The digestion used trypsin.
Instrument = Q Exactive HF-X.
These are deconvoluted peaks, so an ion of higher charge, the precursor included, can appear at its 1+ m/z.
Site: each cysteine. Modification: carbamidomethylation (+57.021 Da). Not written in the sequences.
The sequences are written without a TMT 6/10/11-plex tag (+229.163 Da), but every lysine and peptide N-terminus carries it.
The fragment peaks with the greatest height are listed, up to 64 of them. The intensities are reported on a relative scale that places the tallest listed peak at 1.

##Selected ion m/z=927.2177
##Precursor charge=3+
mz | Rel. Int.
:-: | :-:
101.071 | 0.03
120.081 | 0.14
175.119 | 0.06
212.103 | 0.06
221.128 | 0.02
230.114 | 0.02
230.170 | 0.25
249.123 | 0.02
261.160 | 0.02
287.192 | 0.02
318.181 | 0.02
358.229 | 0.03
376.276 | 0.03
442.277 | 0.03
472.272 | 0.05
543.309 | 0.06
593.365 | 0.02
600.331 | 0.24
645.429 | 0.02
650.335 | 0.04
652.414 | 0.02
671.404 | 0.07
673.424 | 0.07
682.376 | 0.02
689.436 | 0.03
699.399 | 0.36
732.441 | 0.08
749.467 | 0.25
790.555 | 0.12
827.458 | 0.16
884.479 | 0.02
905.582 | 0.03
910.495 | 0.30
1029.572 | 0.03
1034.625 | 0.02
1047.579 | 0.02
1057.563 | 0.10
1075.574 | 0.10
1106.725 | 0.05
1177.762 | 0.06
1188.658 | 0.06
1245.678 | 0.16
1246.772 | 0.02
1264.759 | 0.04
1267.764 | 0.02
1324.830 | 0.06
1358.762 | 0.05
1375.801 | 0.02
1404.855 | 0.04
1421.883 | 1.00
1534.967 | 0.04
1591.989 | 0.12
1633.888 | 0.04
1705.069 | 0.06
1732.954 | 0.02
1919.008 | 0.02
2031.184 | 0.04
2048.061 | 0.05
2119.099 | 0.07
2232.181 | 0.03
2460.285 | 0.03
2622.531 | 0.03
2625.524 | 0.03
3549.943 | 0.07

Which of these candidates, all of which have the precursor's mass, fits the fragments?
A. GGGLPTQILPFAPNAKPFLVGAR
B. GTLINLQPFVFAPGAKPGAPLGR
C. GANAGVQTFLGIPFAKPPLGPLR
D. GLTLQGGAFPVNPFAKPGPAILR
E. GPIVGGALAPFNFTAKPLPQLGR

The answer is C.

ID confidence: high, 99%
Annotation:
101.07  imm Q
120.08  imm F
175.12  y1
212.10  int. QT-H2O
221.13  int. TF-CO
230.11  int. QT
230.17  intact tag
249.12  int. TF
261.16  int. FL
287.19  b1
318.18  int. FLG
358.23  b2
442.28  y4
472.27  b3
543.31  b4
600.33  b5
652.41  y6
671.40  a6
673.42  int. PFAK
682.38  b6-NH3
699.40  b6
732.44  y7-NH3
749.47  y7
827.46  b7
910.50  b8-H2O
1047.58  a9
1057.56  b9-H2O
1075.57  b9
1106.73  y8
1177.76  y9
1188.66  b10
1245.68  b11
1324.83  y10
1358.76  b12
1404.86  y11-NH3
1421.88  y11
1534.97  y12
1591.99  y13
1705.07  y14
2031.18  b16